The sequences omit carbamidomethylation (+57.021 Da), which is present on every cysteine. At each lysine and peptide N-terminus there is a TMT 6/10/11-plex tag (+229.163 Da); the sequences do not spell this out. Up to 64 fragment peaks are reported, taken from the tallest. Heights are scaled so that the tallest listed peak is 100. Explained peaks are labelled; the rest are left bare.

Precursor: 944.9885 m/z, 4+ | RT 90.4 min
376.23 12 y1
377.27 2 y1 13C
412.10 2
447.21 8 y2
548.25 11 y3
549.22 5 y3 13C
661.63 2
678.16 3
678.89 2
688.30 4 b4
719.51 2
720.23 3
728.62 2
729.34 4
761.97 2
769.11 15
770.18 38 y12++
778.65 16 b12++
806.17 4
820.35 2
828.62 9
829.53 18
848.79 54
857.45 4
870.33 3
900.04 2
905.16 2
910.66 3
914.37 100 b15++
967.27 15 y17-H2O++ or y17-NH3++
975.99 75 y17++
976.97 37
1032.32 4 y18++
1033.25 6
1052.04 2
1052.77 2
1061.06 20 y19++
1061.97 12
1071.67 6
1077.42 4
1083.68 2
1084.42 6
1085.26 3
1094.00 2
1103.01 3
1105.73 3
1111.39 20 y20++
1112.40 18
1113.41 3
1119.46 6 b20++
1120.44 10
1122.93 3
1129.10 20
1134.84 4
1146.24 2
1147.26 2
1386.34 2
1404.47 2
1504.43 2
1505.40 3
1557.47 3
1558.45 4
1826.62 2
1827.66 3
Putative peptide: VCAQPDLVNETVTGLPDGAAPTGTEYETLTAK
Probability correct: 90%
PTMs: only the fixed ones; Molecular formula: C158[13C]8H268N38[15N]2O57S; Mass error: +0.5 ppm; Matched intensity: 52%; Bond coverage: 9 of 31; Taxon: Mus musculus; Precursor neutral mass: 3775.925 Da; Residues the ladder does not order: V1-Q4, P5-V12, P16-A20, P21-L29

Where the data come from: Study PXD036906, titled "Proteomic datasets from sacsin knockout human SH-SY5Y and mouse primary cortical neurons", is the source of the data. The sample was taken from Mus musculus. The peptides result from digestion with trypsin. Fragmentation technique: CID. Fragments were measured at unit resolution, so match them within 0.5 m/z.